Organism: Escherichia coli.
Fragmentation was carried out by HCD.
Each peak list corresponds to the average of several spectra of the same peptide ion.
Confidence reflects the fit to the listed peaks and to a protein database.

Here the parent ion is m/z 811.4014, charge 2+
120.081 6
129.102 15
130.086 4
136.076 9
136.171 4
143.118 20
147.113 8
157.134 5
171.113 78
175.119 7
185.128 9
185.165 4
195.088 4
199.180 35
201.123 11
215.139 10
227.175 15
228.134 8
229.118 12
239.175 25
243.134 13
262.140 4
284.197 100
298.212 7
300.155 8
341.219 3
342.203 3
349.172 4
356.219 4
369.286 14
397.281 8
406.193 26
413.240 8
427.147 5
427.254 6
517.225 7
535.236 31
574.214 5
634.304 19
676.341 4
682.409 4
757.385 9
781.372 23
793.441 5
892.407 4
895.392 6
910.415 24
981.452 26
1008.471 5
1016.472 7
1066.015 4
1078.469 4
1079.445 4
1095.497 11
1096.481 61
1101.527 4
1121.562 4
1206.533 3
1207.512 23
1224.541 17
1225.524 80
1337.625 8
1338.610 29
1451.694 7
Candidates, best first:
1) VALIEN(deam)AEFVEGSDK	99%
Molecular formula: C71H112N16O27
Calculated mass: 1620.7883 Da
Explained intensity: 80%
From protein: Methionine--tRNA ligase (metG, P00959)
Order not fixed by the main ion series: V1-A2
Ion assignments: {"120.081": "imm. F", "129.102": "y1-18", "130.086": "y1-17", "143.118": "a2", "147.113": "y1", "157.134": "internal AL-28", "171.113": "b2", "185.128": "internal AL", "199.180": "internal LI-28", "201.123": "internal VE-28", "215.139": "internal IE-28", "227.175": "internal LI", "229.118": "internal VE", "243.134": "internal IE", "262.140": "y2", "284.197": "b3", "298.212": "internal ALI", "349.172": "y3", "356.219": "internal LIE", "369.286": "a4", "397.281": "b4", "406.193": "y4", "427.254": "internal ALIE", "517.225": "y5-18", "535.236": "y5", "634.304": "y6", "781.372": "y7", "892.407": "y8-18", "910.415": "y8", "981.452": "y9", "1078.469": "y10-18", "1079.445": "y10-17", "1096.481": "y10", "1207.512": "y11-18", "1225.524": "y11", "1338.610": "y12", "1451.694": "y13"}